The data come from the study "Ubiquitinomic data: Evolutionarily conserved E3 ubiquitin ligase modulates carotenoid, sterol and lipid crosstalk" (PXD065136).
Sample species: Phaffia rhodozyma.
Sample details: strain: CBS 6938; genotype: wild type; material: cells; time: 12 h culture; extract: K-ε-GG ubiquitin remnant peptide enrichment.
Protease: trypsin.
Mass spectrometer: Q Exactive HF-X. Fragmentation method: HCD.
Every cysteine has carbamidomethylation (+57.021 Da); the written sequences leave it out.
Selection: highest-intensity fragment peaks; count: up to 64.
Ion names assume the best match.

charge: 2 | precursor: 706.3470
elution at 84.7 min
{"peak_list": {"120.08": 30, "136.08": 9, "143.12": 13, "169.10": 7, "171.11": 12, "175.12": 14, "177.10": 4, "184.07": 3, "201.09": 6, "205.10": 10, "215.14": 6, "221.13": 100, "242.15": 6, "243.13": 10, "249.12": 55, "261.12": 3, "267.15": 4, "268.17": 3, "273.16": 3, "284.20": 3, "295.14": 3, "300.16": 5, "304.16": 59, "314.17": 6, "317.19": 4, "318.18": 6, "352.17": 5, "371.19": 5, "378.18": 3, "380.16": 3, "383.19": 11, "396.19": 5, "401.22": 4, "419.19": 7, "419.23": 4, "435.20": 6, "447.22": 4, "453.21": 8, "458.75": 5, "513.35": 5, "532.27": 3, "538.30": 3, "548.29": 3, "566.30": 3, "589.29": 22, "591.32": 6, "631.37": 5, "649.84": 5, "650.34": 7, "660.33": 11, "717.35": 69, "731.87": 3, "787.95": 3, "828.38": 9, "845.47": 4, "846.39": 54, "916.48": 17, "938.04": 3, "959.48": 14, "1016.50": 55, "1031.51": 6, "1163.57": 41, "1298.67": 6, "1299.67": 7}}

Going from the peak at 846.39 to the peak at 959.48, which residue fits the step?
The separation is 113.09, consistent with leucine or isoleucine (L/I) at residue mass 113.08.

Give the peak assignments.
{"175.12": "y1 +R", "304.16": "y2 +E", "419.19": "y3 +D", "532.27": "y4 +L", "589.29": "y5 +G", "660.33": "y6 +A", "717.35": "y7 +G", "846.39": "y8 +E", "959.48": "y9 +L", "1016.50": "y10 +G", "1163.57": "y11 +F", "249.12": "b2 +TF", "396.19": "b3 +F", "453.21": "b4 +G", "566.30": "b5 +L", "828.38": "y8-H2O", "378.18": "b3-H2O", "435.20": "b4-H2O", "548.29": "b5-H2O", "221.13": "a2", "538.30": "a5", "143.12": "internal GL-CO", "171.11": "internal GL", "177.10": "internal FG-CO", "205.10": "internal FG", "215.14": "internal LE-CO", "242.15": "internal AGL", "243.13": "internal LE", "267.15": "internal FF-CO", "295.14": "internal FF", "300.16": "internal GLE", "318.18": "internal FGL", "352.17": "internal FFG", "371.19": "internal LEGA", "447.22": "internal FGLE", "120.08": "imm. F"}

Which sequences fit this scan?
TFFGLEGAGLDER (99%)

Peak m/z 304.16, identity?
m/z 304.16 is labelled y2, which refers to the last 2 residues (ER), charge 1+.

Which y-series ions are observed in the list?
y1, y2, y3, y4, y5, y6, y7, y8, y9, y10 and y11.